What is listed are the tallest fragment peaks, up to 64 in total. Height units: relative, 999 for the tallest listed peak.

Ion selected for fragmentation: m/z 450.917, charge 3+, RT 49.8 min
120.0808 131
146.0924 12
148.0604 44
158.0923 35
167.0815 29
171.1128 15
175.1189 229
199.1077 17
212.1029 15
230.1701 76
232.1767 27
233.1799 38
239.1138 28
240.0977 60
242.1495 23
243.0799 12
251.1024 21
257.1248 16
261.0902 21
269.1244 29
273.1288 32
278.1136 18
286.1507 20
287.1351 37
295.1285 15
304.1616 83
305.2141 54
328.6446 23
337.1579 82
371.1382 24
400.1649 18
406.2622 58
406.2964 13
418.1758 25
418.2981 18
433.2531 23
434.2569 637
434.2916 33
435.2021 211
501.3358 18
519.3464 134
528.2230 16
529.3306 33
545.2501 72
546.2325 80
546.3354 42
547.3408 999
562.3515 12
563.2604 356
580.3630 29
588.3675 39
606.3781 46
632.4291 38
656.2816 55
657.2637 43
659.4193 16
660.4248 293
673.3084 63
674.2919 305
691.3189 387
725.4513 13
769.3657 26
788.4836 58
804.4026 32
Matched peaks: 547.3408 -> b2; 434.2569 -> b1; 691.3189 -> y5; 563.2604 -> y4; 674.2919 -> y5-NH3; 660.4248 -> b3; 175.1189 -> y1; 435.2021 -> y3; 519.3464 -> a2; 304.1616 -> y2; 337.1579 -> y5-H2O 2+; 546.2325 -> y4-NH3; 545.2501 -> y4-H2O; 673.3084 -> y5-H2O; 788.4836 -> b4; 406.2622 -> a1; 305.2141 -> cleaved tag; 632.4291 -> a3; 287.1351 -> y2-NH3; 158.0923 -> y1-NH3; 529.3306 -> b2-H2O; 804.4026 -> y6; 273.1288 -> y4-H2O 2+; 418.1758 -> y3-NH3; 242.1495 -> int(LQ); 261.0902 -> int(ME); 286.1507 -> y2-H2O; 257.1248 -> int(QQ); 243.0799 -> int(ME-H2O)
Likeliest peptide: (+304.21)-ELLQQMER
Confidence: almost certain
Backbone bonds with an ion: 7 of 7; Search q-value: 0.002; Protein: Glutathione S-transferase LANCL1 (Lancl1, O89112); Location: 42-49; Species: Mus musculus; Measured neutral mass: 1349.729 Da

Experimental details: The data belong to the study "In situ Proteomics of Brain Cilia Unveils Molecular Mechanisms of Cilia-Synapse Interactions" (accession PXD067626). Species: Mus musculus. Streptavidin bead enrichment of biotinylated proteins, on-bead trypsin digestion, TMTpro labelling, pooling, high-pH reversed-phase fractionation (6 or 12 fractions); nanoLC on Accucore C18 with FAIMS on Orbitrap Exploris 480 or Ascend, HCD MS2. Conditions of this sample: extract: streptavidin-enriched biotinylated proteins; fraction: fraction 4. The proteins were cleaved with trypsin. Fragmentation mode: HCD.